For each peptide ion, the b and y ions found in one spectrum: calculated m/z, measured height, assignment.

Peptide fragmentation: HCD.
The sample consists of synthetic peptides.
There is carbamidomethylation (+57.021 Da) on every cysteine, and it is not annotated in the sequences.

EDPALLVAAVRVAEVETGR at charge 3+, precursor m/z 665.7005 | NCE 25
245.077 9 b2
333.188 2 y3
342.130 1 b3
413.167 7 b4
508.778 3 y9^2+
526.251 11 b5
558.312 7 y10^2+
561.299 2 y5
593.831 17 y11^2+
629.349 53 y12^2+
639.335 8 b6
678.883 100 y13^2+
690.342 3 y6
735.425 96 y14^2+
738.403 3 b7
761.379 2 y7
791.967 40 y15^2+
809.440 2 b8
827.486 14 y16^2+
860.447 2 y8
876.012 41 y17^2+
933.526 1 y18^2+

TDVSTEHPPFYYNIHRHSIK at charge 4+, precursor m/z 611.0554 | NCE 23
217.082 35 b2
316.150 8 b3
557.963 8 y13^3+
603.650 1 y14^3+
646.664 2 y15^3+
680.346 16 y16^3+
709.357 74 y17^3+
742.380 100 y18^3+
770.332 1 b7
780.722 20 y19^3+
787.915 2 y12^2+
836.441 12 y13^2+
904.971 2 y14^2+

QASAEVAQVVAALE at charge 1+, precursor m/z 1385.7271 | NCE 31
200.103 22 b2
487.215 60 b5
586.283 80 b6
657.320 83 b7
785.379 85 b8
884.447 100 b9
983.516 31 b10
1054.553 24 b11

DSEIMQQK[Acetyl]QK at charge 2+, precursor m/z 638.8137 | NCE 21
147.113 18 y1
203.066 8 b2
275.171 11 y2
332.109 69 b3
351.201 1 y5^2+
416.721 6 y6^2+
445.193 55 b4
445.277 21 y3
473.263 16 y7^2+
537.784 16 y8^2+
573.336 32 y4
576.233 20 b5
581.300 4 y9^2+
701.394 60 y5
704.292 9 b6
832.435 100 y6
945.519 29 y7
1002.456 7 b8
1074.561 4 y8
1130.515 8 b9

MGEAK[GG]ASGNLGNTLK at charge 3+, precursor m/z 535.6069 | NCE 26
147.113 32 y1
189.069 18 b2
260.197 9 y2
318.112 10 b3
323.200 8 y6^2+
389.149 12 b4
480.714 11 b9^2+
487.767 8 y10^2+
532.309 85 y5
608.836 32 y11^2+
631.287 12 b5
644.354 37 y12^2+
645.393 35 y6
702.324 14 b6
708.876 27 y13^2+
737.386 100 y14^2+
759.436 19 y7
816.457 29 y8
903.489 37 y9
960.420 10 b9
974.527 36 y10

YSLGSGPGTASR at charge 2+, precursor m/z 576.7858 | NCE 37
175.119 11 y1
251.103 28 b2
262.151 5 y2
294.659 16 y6^2+
323.169 4 y7^2+
333.188 9 y3
434.236 5 y4
491.257 11 y5
588.310 40 y6
645.331 42 y7
732.363 34 y8
789.385 100 y9
902.469 29 y10
989.501 20 y11

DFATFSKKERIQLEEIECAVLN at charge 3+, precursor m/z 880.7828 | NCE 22
133.061 20 y1
246.145 70 y2
263.103 5 b2
334.140 3 b3
345.213 5 y3
416.250 1 y4
435.187 3 b4
576.281 1 y5
705.324 3 y6
847.449 3 b14^2+
968.512 7 b16^2+
1033.034 9 b17^2+
1113.049 7 b18^2+
1148.568 47 b19^2+
1189.623 4 y20^2+
1198.102 100 b20^2+
1254.644 12 b21^2+

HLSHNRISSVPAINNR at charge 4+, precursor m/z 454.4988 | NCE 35
175.119 18 y1
249.133 2 b6^3+
251.150 66 b2
258.648 3 y4^2+
286.828 2 b7^3+
289.162 11 y2
315.839 4 b8^3+
338.182 6 b3
342.693 65 y6^2+
344.849 4 b9^3+
373.196 17 b6^2+
403.205 92 y3
429.738 8 b7^2+
473.254 28 b8^2+
475.241 2 b4
516.289 100 y4
516.770 89 b9^2+
566.305 58 b10^2+
587.326 100 y5
614.831 9 b11^2+
650.349 14 b12^2+
684.379 58 y6
1032.533 4 b9
1131.602 3 b10

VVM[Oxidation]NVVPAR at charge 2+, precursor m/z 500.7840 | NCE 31
175.119 21 y1
199.144 31 b2
246.156 3 y2
271.176 6 y5^2+
343.209 80 y3
346.180 21 b3
401.716 35 y7^2+
442.277 100 y4
451.250 16 y8^2+
460.222 21 b4
541.346 27 y5
559.291 17 b5
655.389 85 y6
802.424 62 y7
901.492 5 y8

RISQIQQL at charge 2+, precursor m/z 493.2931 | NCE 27
132.102 13 y1
260.160 20 y2
270.192 5 b2
299.687 10 b5^2+
357.224 3 b3
363.716 14 b6^2+
388.219 4 y3
427.746 13 b7^2+
485.283 71 b4
598.367 84 b5
726.426 100 b6
854.484 23 b7